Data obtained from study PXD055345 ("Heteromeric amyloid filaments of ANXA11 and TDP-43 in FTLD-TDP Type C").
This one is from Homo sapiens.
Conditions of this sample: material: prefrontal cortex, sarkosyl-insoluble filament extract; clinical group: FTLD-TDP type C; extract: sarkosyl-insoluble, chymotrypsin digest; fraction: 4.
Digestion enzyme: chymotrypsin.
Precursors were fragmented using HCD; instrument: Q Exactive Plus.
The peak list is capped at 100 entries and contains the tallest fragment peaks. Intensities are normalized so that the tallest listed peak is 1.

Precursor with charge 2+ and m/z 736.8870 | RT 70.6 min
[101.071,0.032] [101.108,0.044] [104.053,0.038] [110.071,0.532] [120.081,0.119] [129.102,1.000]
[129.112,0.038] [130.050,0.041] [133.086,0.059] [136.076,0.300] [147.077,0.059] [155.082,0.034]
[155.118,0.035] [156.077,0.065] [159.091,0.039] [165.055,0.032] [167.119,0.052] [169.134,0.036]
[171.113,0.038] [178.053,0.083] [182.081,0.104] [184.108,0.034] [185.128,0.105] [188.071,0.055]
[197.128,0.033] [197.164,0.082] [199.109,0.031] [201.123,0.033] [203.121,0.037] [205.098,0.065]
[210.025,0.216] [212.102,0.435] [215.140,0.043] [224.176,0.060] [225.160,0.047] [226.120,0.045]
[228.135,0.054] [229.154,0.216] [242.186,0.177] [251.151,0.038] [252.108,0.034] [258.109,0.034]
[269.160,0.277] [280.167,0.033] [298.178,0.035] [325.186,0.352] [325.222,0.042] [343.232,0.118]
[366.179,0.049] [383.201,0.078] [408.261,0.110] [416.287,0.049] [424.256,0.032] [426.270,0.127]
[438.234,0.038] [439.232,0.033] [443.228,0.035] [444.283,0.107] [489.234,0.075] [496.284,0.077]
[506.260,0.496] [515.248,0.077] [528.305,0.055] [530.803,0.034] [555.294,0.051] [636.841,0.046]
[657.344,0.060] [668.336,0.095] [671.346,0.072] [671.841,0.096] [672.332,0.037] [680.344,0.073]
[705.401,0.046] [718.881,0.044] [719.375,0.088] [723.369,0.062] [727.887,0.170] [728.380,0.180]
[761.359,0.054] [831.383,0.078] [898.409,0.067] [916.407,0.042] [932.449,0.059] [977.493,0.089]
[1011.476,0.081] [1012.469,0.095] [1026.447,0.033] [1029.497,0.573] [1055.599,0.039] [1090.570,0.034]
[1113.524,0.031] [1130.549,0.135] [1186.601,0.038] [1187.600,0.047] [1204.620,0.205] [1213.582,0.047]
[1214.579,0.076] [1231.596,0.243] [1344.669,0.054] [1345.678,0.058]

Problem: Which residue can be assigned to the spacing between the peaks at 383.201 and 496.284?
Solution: The interval measures 113.083 and matches leucine or isoleucine (L/I), residue mass 113.084.

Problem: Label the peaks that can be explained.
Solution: 269.160 [y2 +HL]; 383.201 [y3 +N]; 496.284 [y4 +L]; 668.336 [y6 +GD]; 831.383 [y7 +Y]; 932.449 [y8 +T]; 1029.497 [y9 +P]; 515.248 [y9 2+]; 1130.549 [y10 +T]; 1231.596 [y11 +T]; 1344.669 [y12 +L]; 242.186 [b2 +KL]; 343.232 [b3 +T]; 444.283 [b4 +T]; 977.493 [b9]; 1090.570 [b10 +L]; 1204.620 [b11 +N]; 671.346 [b12 2+ +H]; 251.151 [y2-H2O]; 366.179 [y3-NH3]; 1011.476 [y9-H2O]; 1012.469 [y9-NH3]; 1113.524 [y10-NH3]; 1213.582 [y11-H2O]; 1214.579 [y11-NH3]; 224.176 [b2-H2O]; 225.160 [b2-NH3]; 325.222 [b3-H2O]; 426.270 [b4-H2O]; 1186.601 [b11-H2O]; 1187.600 [b11-NH3]; 101.108 [a1]; 416.287 [a4]; 727.887 [p-H2O 2+]; 728.380 [p-NH3 2+]; 171.113 [TP-CO internal]; 197.128 [LT-H2O internal]; 199.109 [TP internal]; 215.140 [LT internal]; 228.135 [LN internal]; 252.108 [NH internal]; 110.071 [immonium H]; 136.076 [immonium Y]; 671.841 [b12 2+ 13C]; 1345.678 [y12 13C]

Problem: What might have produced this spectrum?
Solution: KLTTPTYGDLNHL
ID confidence: 99%

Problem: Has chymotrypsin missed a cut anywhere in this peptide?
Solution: The count is 3, after L2, Y7 and L10.